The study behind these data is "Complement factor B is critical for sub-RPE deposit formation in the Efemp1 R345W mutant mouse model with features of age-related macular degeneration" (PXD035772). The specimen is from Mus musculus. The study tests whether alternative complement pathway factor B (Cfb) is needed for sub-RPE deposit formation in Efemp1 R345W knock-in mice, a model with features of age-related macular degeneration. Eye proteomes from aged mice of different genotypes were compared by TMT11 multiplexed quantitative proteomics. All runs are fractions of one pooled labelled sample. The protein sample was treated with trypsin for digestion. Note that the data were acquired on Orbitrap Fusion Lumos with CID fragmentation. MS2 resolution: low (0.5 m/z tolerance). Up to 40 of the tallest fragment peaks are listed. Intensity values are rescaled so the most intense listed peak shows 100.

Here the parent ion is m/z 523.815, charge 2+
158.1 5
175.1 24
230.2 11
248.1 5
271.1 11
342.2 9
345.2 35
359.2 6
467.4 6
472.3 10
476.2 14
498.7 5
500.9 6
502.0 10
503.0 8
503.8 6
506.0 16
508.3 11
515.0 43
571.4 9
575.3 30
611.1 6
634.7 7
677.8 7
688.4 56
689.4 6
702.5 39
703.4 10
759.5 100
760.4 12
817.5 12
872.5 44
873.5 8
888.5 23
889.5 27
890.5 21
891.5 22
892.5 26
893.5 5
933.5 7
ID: [TMT6plex]-DMVLALR (secure, 99%)
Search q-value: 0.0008
Precursor neutral mass: 1045.615 Da
Residues whose order the peaks leave open: none
Peaks accounted for: y1-17 = 158.1, y1 = 175.1, y2-17 = 271.1, y3-17 = 342.2, b1 = 345.2, y3 = 359.2, y4 = 472.3, b2 = 476.2, p-18(2+) = 515.0, y5 = 571.4, b3 = 575.3, b4 = 688.4, b4 iso1 = 689.4, y6 = 702.5, y6 iso1 = 703.4, b5 = 759.5, b5 iso1 = 760.4, b6 = 872.5, b6 iso1 = 873.5